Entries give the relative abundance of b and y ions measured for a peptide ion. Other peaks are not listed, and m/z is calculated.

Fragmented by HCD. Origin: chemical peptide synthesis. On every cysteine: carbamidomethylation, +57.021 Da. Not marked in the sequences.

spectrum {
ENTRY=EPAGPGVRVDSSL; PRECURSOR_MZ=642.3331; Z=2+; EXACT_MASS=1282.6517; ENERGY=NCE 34
peak 132.102 I=494 (y1)
peak 219.134 I=508 (y2)
peak 227.103 I=105 (b2)
peak 298.140 I=47 (b3)
peak 306.166 I=54 (y3)
peak 355.161 I=39 (b4)
peak 421.193 I=12 (y4)
peak 432.240 I=5 (b9++)
peak 465.256 I=470 (y9++)
peak 493.767 I=62 (y10++)
peak 509.235 I=12 (b6)
peak 520.261 I=13 (y5)
peak 577.812 I=176 (y12++)
peak 676.362 I=374 (y6)
peak 764.405 I=10 (b8)
peak 775.431 I=163 (y7)
peak 832.452 I=391 (y8)
peak 863.473 I=9 (b9)
peak 929.505 I=1000 (y9)
peak 978.500 I=34 (b10)
peak 986.527 I=721 (y10)
peak 1057.564 I=611 (y11)
peak 1065.532 I=18 (b11)
peak 1152.564 I=17 (b12)
peak 1154.616 I=26 (y12)
}

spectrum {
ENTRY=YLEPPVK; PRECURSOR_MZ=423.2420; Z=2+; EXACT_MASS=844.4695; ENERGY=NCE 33
peak 147.113 I=151 (y1)
peak 220.647 I=7 (y4++)
peak 246.181 I=34 (y2)
peak 277.155 I=156 (b2)
peak 343.234 I=276 (y3)
peak 406.197 I=10 (b3)
peak 440.287 I=1000 (y4)
peak 503.250 I=10 (b4)
peak 569.329 I=188 (y5)
peak 682.413 I=168 (y6)
}

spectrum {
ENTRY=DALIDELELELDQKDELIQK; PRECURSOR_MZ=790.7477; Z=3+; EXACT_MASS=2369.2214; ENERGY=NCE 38
peak 147.113 I=201 (y1)
peak 187.071 I=1000 (b2)
peak 275.171 I=267 (y2)
peak 300.155 I=776 (b3)
peak 388.255 I=164 (y3)
peak 413.239 I=30 (b4)
peak 501.340 I=86 (y4)
peak 630.382 I=125 (y5)
peak 679.862 I=24 (y11++)
peak 745.409 I=121 (y6)
peak 857.467 I=28 (y14++)
peak 873.504 I=124 (y7)
peak 979.502 I=39 (y16++)
peak 1001.563 I=117 (y8)
peak 1116.589 I=153 (y9)
peak 1229.674 I=173 (y10)
peak 1358.716 I=129 (y11)
peak 1471.800 I=107 (y12)
}

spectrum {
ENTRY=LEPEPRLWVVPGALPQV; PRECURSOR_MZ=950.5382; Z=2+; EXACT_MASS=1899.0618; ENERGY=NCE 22
peak 243.134 I=19 (b2)
peak 246.145 I=22 (y2)
peak 340.187 I=2 (b3)
peak 343.198 I=1000 (y3)
peak 456.282 I=70 (y4)
peak 469.229 I=8 (b4)
peak 527.319 I=3 (y5)
peak 560.811 I=3 (b9++)
peak 584.340 I=2 (y6)
peak 610.345 I=8 (b10++)
peak 658.872 I=14 (b11++)
peak 681.393 I=360 (y7)
peak 687.382 I=8 (b12++)
peak 716.427 I=15 (y13++)
peak 722.383 I=4 (b6)
peak 722.901 I=53 (b13++)
peak 779.443 I=46 (b14++)
peak 780.461 I=51 (y8)
peak 827.969 I=20 (b15++)
peak 829.475 I=161 (y15++)
peak 835.467 I=8 (b7)
peak 879.530 I=4 (y9)
peak 891.999 I=22 (b16++)
peak 893.996 I=3 (y16++)
peak 1021.547 I=13 (b8)
peak 1065.609 I=3 (y10)
peak 1120.615 I=48 (b9)
peak 1219.683 I=331 (b10)
peak 1316.736 I=35 (b11)
peak 1334.794 I=2 (y12)
peak 1373.758 I=10 (b12)
peak 1431.847 I=22 (y13)
peak 1444.795 I=61 (b13)
peak 1557.879 I=560 (b14)
peak 1560.890 I=3 (y14)
peak 1657.942 I=15 (y15)
}

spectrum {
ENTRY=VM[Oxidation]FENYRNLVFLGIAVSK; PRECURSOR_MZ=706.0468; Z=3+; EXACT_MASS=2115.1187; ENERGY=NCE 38
peak 147.113 I=308 (y1)
peak 234.145 I=1000 (y2)
peak 247.111 I=491 (b2)
peak 333.213 I=347 (y3)
peak 394.180 I=59 (b3)
peak 404.250 I=367 (y4)
peak 478.718 I=43 (b7++)
peak 517.334 I=60 (y5)
peak 523.222 I=20 (b4)
peak 535.740 I=99 (b8++)
peak 574.356 I=346 (y6)
peak 592.282 I=158 (b9++)
peak 641.816 I=32 (b10++)
peak 687.440 I=128 (y7)
peak 715.350 I=21 (b11++)
peak 834.508 I=199 (y8)
peak 861.981 I=37 (y15++)
peak 933.577 I=62 (y9)
peak 935.515 I=67 (y16++)
peak 1046.661 I=36 (y10)
peak 1070.472 I=76 (b8)
peak 1183.556 I=209 (b9)
peak 1282.625 I=41 (b10)
peak 1429.693 I=17 (b11)
}

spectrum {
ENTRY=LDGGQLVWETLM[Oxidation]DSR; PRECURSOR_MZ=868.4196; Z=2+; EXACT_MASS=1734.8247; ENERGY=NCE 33
peak 175.119 I=56 (y1)
peak 229.118 I=103 (b2)
peak 262.151 I=477 (y2)
peak 286.140 I=54 (b3)
peak 343.161 I=56 (b4)
peak 377.178 I=86 (y3)
peak 471.220 I=425 (b5)
peak 524.213 I=96 (y4)
peak 527.237 I=10 (y8++)
peak 584.304 I=170 (b6)
peak 637.297 I=86 (y5)
peak 683.372 I=62 (b7)
peak 738.345 I=246 (y6)
peak 867.388 I=325 (y7)
peak 869.452 I=24 (b8)
peak 998.494 I=15 (b9)
peak 1053.467 I=1000 (y8)
peak 1099.542 I=6 (b10)
peak 1152.535 I=414 (y9)
peak 1265.620 I=178 (y10)
peak 1393.678 I=18 (y11)
peak 1450.699 I=11 (y12)
peak 1507.721 I=13 (y13)
}

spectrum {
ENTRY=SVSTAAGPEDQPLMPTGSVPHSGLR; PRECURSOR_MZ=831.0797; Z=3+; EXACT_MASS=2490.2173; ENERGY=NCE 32
peak 175.119 I=40 (y1)
peak 187.108 I=163 (b2)
peak 274.140 I=44 (b3)
peak 333.688 I=62 (y6++)
peak 345.224 I=31 (y3)
peak 432.257 I=40 (y4)
peak 446.225 I=28 (b5)
peak 505.773 I=21 (y10++)
peak 517.262 I=16 (b6)
peak 554.299 I=152 (y11++)
peak 569.315 I=30 (y5)
peak 574.283 I=19 (b7)
peak 619.819 I=45 (y12++)
peak 666.368 I=456 (y6)
peak 724.888 I=42 (y14++)
peak 765.437 I=25 (y7)
peak 852.469 I=55 (y8)
peak 909.490 I=119 (y9)
peak 959.478 I=41 (y18++)
peak 987.989 I=30 (y19++)
peak 1010.538 I=88 (y10)
peak 1023.507 I=16 (y20++)
peak 1043.464 I=59 (b11)
peak 1107.591 I=1000 (y11)
peak 1238.631 I=151 (y12)
peak 1351.715 I=43 (y13)
peak 1448.768 I=259 (y14)
}

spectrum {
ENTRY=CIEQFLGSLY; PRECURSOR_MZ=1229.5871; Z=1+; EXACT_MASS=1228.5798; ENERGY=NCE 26
peak 274.122 I=140 (b2)
peak 403.165 I=174 (b3)
peak 439.219 I=26 (y4)
peak 531.223 I=472 (b4)
peak 552.303 I=73 (y5)
peak 678.292 I=1000 (b5)
peak 699.371 I=235 (y6)
peak 791.376 I=701 (b6)
peak 827.430 I=116 (y7)
peak 848.397 I=330 (b7)
peak 935.429 I=476 (b8)
peak 956.472 I=52 (y8)
peak 1048.513 I=322 (b9)
}

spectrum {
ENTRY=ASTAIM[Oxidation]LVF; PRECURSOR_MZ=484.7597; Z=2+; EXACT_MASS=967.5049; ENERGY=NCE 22
peak 159.076 I=55 (b2)
peak 166.086 I=1000 (y1)
peak 265.155 I=55 (y2)
peak 331.161 I=82 (b4)
peak 591.281 I=152 (b6)
peak 704.365 I=276 (b7)
peak 803.433 I=168 (b8)
}

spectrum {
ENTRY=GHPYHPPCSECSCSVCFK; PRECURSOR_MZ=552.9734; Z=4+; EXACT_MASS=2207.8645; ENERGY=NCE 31
peak 147.113 I=166 (y1)
peak 195.088 I=1000 (b2)
peak 277.144 I=23 (y4++)
peak 294.181 I=247 (y2)
peak 400.675 I=53 (y6++)
peak 454.212 I=479 (y3)
peak 455.204 I=127 (b4)
peak 473.703 I=106 (b8++)
peak 517.219 I=154 (b9++)
peak 553.280 I=923 (y4)
peak 581.740 I=455 (b10++)
peak 592.263 I=219 (b5)
peak 640.312 I=764 (y5)
peak 661.756 I=173 (b11++)
peak 705.272 I=30 (b12++)
peak 800.343 I=300 (y6)
peak 828.803 I=21 (b14++)
peak 887.375 I=118 (y7)
peak 1162.474 I=21 (b10)
}

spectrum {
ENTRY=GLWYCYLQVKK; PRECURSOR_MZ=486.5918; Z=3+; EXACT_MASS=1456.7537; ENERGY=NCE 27
peak 147.113 I=67 (y1)
peak 171.113 I=190 (b2)
peak 275.208 I=57 (y2)
peak 357.192 I=36 (b3)
peak 374.276 I=46 (y3)
peak 389.745 I=9 (y6++)
peak 469.760 I=177 (y7++)
peak 502.335 I=76 (y4)
peak 520.255 I=7 (b4)
peak 551.292 I=581 (y8++)
peak 615.419 I=77 (y5)
peak 644.331 I=1000 (y9++)
peak 680.286 I=7 (b5)
peak 778.482 I=169 (y6)
peak 938.513 I=329 (y7)
peak 1101.576 I=93 (y8)
}

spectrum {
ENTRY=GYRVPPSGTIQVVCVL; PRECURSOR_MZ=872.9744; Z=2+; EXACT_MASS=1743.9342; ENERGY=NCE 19
peak 231.170 I=40 (y2)
peak 377.193 I=73 (b3)
peak 391.201 I=337 (y3)
peak 458.238 I=27 (b9++)
peak 476.262 I=265 (b4)
peak 490.269 I=111 (y4)
peak 573.314 I=18 (b5)
peak 578.809 I=64 (b11++)
peak 589.338 I=43 (y5)
peak 628.343 I=253 (b12++)
peak 677.878 I=355 (b13++)
peak 717.396 I=53 (y6)
peak 757.399 I=50 (b7)
peak 757.893 I=705 (b14++)
peak 762.932 I=23 (y14++)
peak 807.427 I=1000 (b15++)
peak 814.421 I=48 (b8)
peak 915.468 I=30 (b9)
peak 1028.552 I=122 (b10)
peak 1156.611 I=86 (b11)
peak 1255.679 I=212 (b12)
peak 1269.687 I=198 (y12)
peak 1354.748 I=409 (b13)
peak 1514.778 I=42 (b14)
}